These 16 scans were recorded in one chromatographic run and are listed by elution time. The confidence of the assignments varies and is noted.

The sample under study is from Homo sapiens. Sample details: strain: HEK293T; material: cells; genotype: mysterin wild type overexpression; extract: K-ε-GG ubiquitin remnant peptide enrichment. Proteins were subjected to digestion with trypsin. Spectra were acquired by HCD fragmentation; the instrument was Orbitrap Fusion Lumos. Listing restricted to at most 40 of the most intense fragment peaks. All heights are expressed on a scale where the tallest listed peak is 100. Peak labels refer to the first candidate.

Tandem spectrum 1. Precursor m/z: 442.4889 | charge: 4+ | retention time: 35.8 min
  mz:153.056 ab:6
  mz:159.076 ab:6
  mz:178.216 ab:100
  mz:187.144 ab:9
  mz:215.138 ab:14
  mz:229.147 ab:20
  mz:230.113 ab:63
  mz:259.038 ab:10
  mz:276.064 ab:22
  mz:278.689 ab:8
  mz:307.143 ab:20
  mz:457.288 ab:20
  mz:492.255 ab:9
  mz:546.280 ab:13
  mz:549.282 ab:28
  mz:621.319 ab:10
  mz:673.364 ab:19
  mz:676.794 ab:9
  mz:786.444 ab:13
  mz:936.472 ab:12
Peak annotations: y4++ 229.147, y4 457.288, y6 673.364, y7 786.444
Proposed sequence: LQK[GG]VM[Oxidation]NHITDGPRK - 0.60 or other - 0.40

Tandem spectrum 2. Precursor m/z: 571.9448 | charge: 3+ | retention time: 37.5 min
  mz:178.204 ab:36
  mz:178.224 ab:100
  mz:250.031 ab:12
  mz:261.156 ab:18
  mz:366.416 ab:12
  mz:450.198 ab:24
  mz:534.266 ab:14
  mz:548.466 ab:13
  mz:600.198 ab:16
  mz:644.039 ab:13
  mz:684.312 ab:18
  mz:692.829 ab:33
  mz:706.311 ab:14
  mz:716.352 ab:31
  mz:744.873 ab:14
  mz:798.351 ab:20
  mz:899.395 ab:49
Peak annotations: y7++ 450.198, y5 684.312, y12++ 692.829, b6 716.352, y6 798.351, y7 899.395
Proposed sequence: SK[GG]DASLVTNEDHQR - 0.90
Precursor mass error: +2.8 ppm; Backbone bonds with an ion: 5 of 13; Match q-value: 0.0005; Order taken from the database: S1-K2, D3-L6, E10-R14

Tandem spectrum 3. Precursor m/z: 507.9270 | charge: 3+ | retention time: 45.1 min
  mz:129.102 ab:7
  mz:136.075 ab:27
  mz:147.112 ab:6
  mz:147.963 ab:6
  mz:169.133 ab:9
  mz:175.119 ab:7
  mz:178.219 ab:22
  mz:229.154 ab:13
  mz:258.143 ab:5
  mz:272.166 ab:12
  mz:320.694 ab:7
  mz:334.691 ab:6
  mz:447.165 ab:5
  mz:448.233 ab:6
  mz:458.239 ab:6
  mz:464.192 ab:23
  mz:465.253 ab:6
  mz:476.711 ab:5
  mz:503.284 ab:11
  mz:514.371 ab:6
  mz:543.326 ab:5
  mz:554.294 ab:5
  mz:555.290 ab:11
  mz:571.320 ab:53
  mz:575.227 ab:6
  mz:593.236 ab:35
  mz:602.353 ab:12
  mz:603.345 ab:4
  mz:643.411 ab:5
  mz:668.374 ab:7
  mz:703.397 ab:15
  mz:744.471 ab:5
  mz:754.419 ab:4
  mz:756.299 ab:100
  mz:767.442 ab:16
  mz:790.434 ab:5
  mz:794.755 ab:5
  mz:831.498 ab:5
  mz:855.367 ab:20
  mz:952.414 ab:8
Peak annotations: y1-H2O 129.102, y1 147.112, y2-NH3 258.143, y4 503.284, y5 602.353, y6 703.397, y7 790.434
Proposed sequence: NNK[GG]NFSTVDIQK - 0.90
Precursor mass error: +0.6 ppm; Backbone bonds with an ion: 5 of 11; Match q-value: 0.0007; Order taken from the database: N1-F5, D9-Q11

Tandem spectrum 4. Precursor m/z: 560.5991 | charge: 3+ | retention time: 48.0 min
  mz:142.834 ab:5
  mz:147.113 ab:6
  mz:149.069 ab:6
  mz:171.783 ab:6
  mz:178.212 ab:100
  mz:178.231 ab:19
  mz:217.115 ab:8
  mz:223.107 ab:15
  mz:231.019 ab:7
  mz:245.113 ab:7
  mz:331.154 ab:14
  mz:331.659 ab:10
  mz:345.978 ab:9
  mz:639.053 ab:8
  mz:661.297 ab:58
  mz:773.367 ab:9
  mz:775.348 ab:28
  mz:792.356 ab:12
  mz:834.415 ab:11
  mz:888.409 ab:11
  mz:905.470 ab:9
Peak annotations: a2 223.107, y5++ 331.154, y5 661.297, y6 775.348, b6 792.356, y7 888.409
Proposed sequence: SYK[GG]NNALNPEEMR - 0.90
Precursor mass error: +1.3 ppm; Backbone bonds with an ion: 3 of 12; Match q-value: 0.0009; Order taken from the database: S1-A6, P9-R13

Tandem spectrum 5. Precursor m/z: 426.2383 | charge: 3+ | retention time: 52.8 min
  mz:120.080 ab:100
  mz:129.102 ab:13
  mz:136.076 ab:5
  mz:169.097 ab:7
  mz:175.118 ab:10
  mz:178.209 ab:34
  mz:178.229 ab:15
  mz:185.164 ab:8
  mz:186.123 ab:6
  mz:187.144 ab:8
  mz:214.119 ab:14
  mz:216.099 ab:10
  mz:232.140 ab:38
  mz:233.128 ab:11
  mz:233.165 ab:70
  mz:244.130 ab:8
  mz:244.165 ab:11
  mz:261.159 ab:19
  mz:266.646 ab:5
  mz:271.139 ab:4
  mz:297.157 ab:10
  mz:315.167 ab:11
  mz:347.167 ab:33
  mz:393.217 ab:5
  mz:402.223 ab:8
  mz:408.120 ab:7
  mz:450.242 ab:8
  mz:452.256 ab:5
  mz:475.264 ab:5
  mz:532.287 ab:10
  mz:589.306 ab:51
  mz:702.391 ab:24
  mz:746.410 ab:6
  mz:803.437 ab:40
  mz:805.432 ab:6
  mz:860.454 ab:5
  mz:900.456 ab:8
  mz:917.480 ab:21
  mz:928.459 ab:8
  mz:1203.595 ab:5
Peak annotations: imm(F) 120.080, y1 175.118, int VN-CO 186.123, int VN 214.119, int NT 216.099, y2 232.140, a2 233.165, b2 261.159, int VNT-H2O 297.157, int VNT 315.167, y3 347.167, y6-H2O++ 393.217, y6++ 402.223, y7-H2O++ 450.242, y4 589.306, y5 702.391, y6 803.437, y7-NH3 900.456, y7 917.480
Proposed sequence: FIVNTLK[GG]DGR - 0.99
Precursor mass error: -0.4 ppm; Backbone bonds with an ion: 8 of 9; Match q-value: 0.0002; Order taken from the database: F1-I2

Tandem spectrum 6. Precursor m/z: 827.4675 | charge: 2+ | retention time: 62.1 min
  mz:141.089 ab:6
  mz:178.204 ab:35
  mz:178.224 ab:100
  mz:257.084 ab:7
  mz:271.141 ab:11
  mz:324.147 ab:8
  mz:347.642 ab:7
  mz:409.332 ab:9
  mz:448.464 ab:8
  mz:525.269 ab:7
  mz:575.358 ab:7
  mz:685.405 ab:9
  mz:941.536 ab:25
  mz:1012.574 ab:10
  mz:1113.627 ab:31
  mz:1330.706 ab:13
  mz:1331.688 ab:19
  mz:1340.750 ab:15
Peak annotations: y8 941.536, y9 1012.574, y10 1113.627, y12 1340.750
Proposed sequence: AK[GG]QVTAPELNSIIR - 0.90
Precursor mass error: -0.3 ppm; Backbone bonds with an ion: 4 of 13; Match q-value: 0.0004; Order taken from the database: A1-K2, Q3-V4, P7-R14

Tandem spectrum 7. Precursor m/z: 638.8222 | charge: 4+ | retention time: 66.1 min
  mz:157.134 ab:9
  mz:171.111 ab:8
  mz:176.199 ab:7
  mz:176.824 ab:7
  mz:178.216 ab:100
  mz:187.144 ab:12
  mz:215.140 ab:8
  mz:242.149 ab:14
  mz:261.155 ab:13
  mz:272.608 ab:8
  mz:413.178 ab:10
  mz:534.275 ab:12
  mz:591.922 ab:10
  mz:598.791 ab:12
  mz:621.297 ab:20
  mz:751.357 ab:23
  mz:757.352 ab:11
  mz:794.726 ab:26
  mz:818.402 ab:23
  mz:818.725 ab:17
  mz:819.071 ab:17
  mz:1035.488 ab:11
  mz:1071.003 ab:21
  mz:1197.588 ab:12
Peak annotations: b2 171.111, y2 261.155, int PEW 413.178, y9++ 598.791, y18+++ 794.726, y19+++ 818.402, y15++ 1035.488, y16++ 1071.003
Proposed sequence: VALQAEK[GG]LDHHPEWFNVYNK - 0.85 or other - 0.15
Precursor mass error: -0.4 ppm; Backbone bonds with an ion: 6 of 19; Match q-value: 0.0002; Order taken from the database: L3-Q4, E6-H11, P12-Y18, N19-K20

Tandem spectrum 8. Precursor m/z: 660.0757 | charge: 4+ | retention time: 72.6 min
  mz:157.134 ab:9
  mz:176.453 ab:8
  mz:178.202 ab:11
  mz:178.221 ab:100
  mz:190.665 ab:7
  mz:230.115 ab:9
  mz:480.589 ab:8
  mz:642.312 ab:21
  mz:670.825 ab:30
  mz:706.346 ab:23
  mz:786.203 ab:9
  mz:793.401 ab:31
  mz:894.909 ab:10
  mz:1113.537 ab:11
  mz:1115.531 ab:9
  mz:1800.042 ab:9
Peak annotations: y11++ 642.312, y12++ 670.825, y13++ 706.346, b9 1113.537, y9 1115.531
Proposed sequence: GTSYK[GG]YEVALAGPALELHNC[Carbamidomethyl]MAK - 0.60 or other - 0.40

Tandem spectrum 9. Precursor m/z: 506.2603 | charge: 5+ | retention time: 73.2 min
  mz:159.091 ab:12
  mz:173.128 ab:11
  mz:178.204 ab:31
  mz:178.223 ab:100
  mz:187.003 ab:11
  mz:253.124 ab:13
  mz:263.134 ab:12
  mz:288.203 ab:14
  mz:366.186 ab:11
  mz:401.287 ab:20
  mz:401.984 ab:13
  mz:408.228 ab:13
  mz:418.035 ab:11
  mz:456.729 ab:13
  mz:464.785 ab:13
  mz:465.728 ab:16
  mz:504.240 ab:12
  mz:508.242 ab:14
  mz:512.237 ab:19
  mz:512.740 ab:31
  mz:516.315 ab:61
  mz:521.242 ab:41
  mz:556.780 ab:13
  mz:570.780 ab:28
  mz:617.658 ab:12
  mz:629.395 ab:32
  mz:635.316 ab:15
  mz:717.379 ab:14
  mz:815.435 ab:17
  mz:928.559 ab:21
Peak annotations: y2 288.203, y3 401.287, y7++ 464.785, b9-H2O++ 504.240, y4 516.315, y5 629.395, y7 928.559
Proposed sequence: ATHYHLSSQVQEM[Oxidation]AGK[GG]IDLLR - 0.80 or ATH[Oxidation]YHLSSQVQEMAGK[GG]IDLLR - 0.05 or ATHYH[Oxidation]LSSQVQEMAGK[GG]IDLLR - 0.05
Positional isomers that this scan does not fully resolve.

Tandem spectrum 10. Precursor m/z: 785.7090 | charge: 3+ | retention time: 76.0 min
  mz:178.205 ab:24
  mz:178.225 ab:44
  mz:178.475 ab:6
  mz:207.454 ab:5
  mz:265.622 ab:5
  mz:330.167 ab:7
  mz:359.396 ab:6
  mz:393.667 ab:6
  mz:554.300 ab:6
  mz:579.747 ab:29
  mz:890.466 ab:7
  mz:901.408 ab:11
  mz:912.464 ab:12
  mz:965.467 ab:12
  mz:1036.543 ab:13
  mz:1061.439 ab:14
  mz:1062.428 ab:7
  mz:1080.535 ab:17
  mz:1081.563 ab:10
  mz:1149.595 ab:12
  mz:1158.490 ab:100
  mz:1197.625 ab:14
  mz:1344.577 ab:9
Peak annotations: y9++ 579.747, y7 901.408, b7 912.464, y8 1061.439, b9-H2O 1080.535, y9 1158.490, b10 1197.625, y11 1344.577
Proposed sequence: K[GG]PVVDC[Carbamidomethyl]VVSVPC[Carbamidomethyl]FYTDAER - 0.90
Precursor mass error: +0.7 ppm; Backbone bonds with an ion: 5 of 18; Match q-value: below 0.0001; Order taken from the database: K1-V7, S9-V10, F13-R19

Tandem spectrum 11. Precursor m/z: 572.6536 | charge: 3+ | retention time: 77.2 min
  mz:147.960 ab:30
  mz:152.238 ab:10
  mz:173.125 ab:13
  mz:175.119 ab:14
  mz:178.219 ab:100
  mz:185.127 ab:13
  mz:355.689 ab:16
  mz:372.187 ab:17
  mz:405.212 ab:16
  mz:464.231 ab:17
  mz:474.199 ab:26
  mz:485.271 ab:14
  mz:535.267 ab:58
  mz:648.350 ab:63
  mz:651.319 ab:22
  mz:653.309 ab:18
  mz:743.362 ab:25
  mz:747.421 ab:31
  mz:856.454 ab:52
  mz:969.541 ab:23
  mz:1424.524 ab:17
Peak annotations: y1 175.119, b7++ 372.187, y4 464.231, b9++ 485.271, y5 535.267, y6 648.350, b7 743.362, y7 747.421, b8 856.454, b9 969.541
Proposed sequence: K[GG]TPSASGLLVLASAMR - 0.90
Precursor mass error: -0.6 ppm; Backbone bonds with an ion: 7 of 15; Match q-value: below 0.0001; Order taken from the database: K1-G7, S13-M15

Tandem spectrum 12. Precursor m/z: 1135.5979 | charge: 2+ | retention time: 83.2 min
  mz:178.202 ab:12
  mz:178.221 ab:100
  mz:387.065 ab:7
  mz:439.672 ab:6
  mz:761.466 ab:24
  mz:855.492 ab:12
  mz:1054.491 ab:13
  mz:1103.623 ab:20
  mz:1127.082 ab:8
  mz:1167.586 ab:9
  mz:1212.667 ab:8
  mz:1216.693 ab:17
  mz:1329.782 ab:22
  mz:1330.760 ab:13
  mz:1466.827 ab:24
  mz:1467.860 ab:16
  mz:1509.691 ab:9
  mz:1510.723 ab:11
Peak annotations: y7 761.466, b8 1054.491, y10 1103.623, prec-NH3++ 1127.082, b9 1167.586, y11 1216.693, y12 1329.782, y13 1466.827
Proposed sequence: MC[Carbamidomethyl]GNVK[GG]HLIQVDFGVLAVR - 0.90
Precursor mass error: -0.5 ppm; Backbone bonds with an ion: 5 of 18; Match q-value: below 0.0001; Order taken from the database: M1-K6, Q10-D12, F13-R19

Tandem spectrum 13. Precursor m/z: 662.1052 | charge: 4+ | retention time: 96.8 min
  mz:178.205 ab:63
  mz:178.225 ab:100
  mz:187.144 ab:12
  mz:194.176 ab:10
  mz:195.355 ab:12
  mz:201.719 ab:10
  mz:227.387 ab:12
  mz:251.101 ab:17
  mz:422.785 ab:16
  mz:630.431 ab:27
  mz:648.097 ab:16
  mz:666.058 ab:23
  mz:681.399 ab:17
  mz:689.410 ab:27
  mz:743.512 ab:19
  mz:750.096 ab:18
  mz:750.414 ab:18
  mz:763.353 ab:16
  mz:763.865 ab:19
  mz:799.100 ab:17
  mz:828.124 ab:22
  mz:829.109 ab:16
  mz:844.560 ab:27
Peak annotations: b2 251.101, y6++ 422.785, y4 630.431, y15+++ 666.058, y10++ 689.410, y5 743.512, y17+++ 750.096, b12++ 763.353, y18+++ 799.100, y19+++ 828.124, y6 844.560
Proposed sequence: YSFHDVKDYIQEYLTLLK[GG]KK - 0.45 or YSFHDVKDYIQEYLTLLKK[GG]K - 0.40 or other - 0.15
Positional isomers that this scan does not fully resolve.

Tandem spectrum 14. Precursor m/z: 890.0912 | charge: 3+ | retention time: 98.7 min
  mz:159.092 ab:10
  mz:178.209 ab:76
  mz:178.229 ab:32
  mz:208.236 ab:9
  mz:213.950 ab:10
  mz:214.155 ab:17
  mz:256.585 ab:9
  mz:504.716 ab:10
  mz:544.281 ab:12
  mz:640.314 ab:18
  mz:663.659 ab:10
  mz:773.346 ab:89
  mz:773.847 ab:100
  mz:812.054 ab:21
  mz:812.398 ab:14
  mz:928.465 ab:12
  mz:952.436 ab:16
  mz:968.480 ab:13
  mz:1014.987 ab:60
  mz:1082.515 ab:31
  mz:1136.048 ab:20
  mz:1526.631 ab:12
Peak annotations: imm(W) 159.092, y4 544.281, b4 640.314, y16++ 1014.987, y8 1082.515, y17++ 1136.048
Proposed sequence: FSYK[GG]SITTDDWKDFLYSYFK - 0.60 or other - 0.40

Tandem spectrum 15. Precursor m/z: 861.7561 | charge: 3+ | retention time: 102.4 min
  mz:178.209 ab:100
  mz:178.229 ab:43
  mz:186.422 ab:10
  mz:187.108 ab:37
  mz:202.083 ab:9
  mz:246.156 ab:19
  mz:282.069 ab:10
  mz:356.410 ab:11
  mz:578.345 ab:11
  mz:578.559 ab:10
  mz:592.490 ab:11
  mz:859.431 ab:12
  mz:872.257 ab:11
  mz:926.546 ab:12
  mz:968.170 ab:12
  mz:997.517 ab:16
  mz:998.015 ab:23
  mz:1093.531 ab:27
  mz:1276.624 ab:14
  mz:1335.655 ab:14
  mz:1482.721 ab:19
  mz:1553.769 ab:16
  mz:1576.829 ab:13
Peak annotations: a2 187.108, y2 246.156, y7 859.431, y16++ 997.517, y16++ iso1 998.015, y9 1093.531, y10 1335.655, y11 1482.721, y12 1553.769
Proposed sequence: DVNSSSPVMLAFK[GG]SFQQELDAR - 0.90
Precursor mass error: +1.1 ppm; Backbone bonds with an ion: 7 of 21; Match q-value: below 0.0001; Order taken from the database: D1-S6, P7-L10, S14-F15, Q16-D20, A21-R22

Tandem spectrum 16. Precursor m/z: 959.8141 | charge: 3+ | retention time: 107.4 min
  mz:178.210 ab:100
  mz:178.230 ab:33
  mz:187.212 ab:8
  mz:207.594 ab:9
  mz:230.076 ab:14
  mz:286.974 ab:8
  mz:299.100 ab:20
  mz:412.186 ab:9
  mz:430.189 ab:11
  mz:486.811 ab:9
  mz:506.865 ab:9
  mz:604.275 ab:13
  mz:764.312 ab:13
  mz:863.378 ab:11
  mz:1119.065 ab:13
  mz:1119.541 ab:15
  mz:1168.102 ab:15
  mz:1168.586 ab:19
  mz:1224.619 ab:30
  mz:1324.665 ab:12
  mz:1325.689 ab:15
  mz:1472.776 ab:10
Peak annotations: b2 230.076, b3-H2O 299.100, b4-H2O 412.186, b4 430.189, y5 604.275, y6 764.312, y7 863.378, y19++ 1168.102, y20++ 1224.619, b12 1324.665
Proposed sequence: NDSIIVDIFHGLFK[GG]STLVC[Carbamidomethyl]PEC[Carbamidomethyl]AK - 0.90
Precursor mass error: +0.1 ppm; Backbone bonds with an ion: 7 of 23; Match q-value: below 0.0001; Order taken from the database: N1-D2, S3-I4, V6-L12, F13-L17, P20-K24